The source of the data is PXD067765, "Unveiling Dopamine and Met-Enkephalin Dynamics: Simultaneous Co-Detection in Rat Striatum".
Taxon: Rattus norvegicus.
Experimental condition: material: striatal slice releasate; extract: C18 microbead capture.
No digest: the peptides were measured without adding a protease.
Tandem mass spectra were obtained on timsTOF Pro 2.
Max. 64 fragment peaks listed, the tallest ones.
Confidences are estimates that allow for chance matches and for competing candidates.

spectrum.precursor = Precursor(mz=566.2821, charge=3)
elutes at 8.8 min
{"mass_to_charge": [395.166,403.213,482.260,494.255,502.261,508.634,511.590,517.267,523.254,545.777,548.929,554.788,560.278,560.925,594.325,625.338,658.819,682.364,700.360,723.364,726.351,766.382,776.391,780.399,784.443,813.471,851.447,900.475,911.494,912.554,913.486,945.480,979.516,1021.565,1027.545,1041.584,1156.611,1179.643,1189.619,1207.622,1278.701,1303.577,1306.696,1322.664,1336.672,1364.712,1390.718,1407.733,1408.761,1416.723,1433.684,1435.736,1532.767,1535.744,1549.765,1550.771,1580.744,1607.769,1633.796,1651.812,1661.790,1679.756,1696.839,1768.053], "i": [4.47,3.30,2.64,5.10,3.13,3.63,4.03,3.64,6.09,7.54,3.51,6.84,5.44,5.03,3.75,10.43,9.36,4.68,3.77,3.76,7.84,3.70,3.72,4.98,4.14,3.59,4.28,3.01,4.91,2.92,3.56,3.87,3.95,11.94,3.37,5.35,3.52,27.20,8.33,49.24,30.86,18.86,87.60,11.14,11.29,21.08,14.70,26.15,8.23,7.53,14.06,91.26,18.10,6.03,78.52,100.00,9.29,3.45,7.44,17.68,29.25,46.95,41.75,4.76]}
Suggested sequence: ADAHKEKAKEVVENE
P(correct): 0.99
Other candidates: none in contention
Mods: none; Theoretical neutral mass: 1695.8428 Da; Mass error: -10.8 ppm; Matched intensity: 64%; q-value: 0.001; Protein: Erythrocyte membrane protein band 4.1-like 2 (Epb41l2, A0A0G2K162); Residues: 20-34; Organism: Rattus norvegicus; Precursor neutral mass: 1695.824 Da
What each peak is: [(1550.771, "b14 13C"), (1435.736, "b13"), (1306.696, "b12"), (1549.765, "b14"), (1207.622, "b11"), (1696.839, "parent"), (1278.701, "a12"), (1179.643, "a11"), (1407.733, "a13"), (1532.767, "b14-17"), (1189.619, "b11-18"), (545.777, "b10-18^2+"), (554.788, "b10^2+"), (523.254, "b5"), (560.278, "parent-18^3+"), (780.399, "b7"), (395.166, "b4"), (851.447, "b8"), (979.516, "b9"), (766.382, "b14-18^2+"), (1156.611, "y10-18"), (1607.769, "y14-18"), (1027.545, "y9-18")]